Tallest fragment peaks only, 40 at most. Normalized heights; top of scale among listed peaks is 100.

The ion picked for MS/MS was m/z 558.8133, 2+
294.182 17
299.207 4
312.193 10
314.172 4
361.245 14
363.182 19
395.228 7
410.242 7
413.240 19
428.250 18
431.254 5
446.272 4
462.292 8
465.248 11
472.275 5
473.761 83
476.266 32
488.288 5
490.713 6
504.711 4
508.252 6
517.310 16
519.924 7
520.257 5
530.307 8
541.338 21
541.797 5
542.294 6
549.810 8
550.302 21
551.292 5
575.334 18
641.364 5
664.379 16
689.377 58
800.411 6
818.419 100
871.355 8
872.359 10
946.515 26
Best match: GLKENVIMGR
Conf.: 99%
Molecular formula: C47H85N15O14S
Calculated mass: 1115.6121 Da
Precursor mass error: -0.1 ppm
Explained intensity: 68%
Protein: DNA-directed RNA polymerase subunit beta' (rpoC, Q1D7U2)
Protein's organism: Myxococcus xanthus
Precursor neutral mass: 1115.612 Da
Order not shown by the fragments: M8-R10
Peak assignments: 299.207 (b3) | 363.182 (y3) | 410.242 (b4-H2O) | 428.250 (b4) | 465.248 (y8-NH3++) | 473.761 (y8++) | 476.266 (y4) | 530.307 (y9++) | 542.294 (b5) | 549.810 (precursor-H2O++) | 550.302 (precursor-NH3++) | 575.334 (y5) | 641.364 (b6) | 689.377 (y6) | 800.411 (y7-H2O) | 818.419 (y7) | 946.515 (y8)
Likely also present: DDRPDGGASHFASAIR (3+, m/z 557.93): 446.272 (y4) | 517.310 (y5) | 664.379 (y6) | 871.355 (b9)

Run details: Species sampled: Myxococcus xanthus DK 1622. The sample: strain: DK1622 background; material: cells. Digestion enzyme: trypsin. Fragment spectra were generated by HCD and measured on Orbitrap Exploris 480.